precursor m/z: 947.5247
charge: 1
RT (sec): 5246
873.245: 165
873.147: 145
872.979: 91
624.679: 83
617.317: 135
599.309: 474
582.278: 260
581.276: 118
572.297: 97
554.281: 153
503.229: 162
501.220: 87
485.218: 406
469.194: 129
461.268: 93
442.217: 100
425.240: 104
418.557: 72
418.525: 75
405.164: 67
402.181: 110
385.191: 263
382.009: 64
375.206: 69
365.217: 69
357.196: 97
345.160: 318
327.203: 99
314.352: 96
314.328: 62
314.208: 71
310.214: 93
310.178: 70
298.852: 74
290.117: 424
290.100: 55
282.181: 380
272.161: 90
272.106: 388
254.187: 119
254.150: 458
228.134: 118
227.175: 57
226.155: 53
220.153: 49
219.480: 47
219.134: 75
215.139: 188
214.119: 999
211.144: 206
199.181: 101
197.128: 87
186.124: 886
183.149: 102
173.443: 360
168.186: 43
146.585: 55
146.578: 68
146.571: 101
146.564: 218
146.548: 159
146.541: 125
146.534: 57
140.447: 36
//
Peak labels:
m/z 219.134: y2 +TV
m/z 214.119: b2 +NV
m/z 345.160: b3 +M
m/z 402.181: b4 +G
m/z 503.229: b5 +T
m/z 314.208: y3-H2O
m/z 485.218: b5-H2O
m/z 186.124: a2
m/z 254.150: int GTL-H2O
m/z 272.106: int MGT-H2O
m/z 272.161: int GTL
m/z 290.117: int MGT
Call: NVMGTLLTV [secure]
Precursor mass error: +1.8 ppm; Bonds covered: 5 of 8; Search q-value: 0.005; From protein: Integrator complex subunit 2 (INTS2, Q9H0H0); Taxon: Homo sapiens; Order taken from the database: N1-V2, T8-V9

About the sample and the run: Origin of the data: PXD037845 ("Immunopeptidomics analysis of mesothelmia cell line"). Taxonomy: Homo sapiens. HLA class I immunopeptidome of a patient-derived epithelioid mesothelioma cell line, explored to find candidate tumor antigens (cancer testis antigens, endogenous retrovirus-derived and modified peptides) for vaccines. HLA-I peptides were immunoprecipitated from one cell line and fractionated into 10 pooled RP-HPLC fractions, each analysed by LC-MS/MS. No protease was added before measurement. The instrument was Orbitrap Fusion.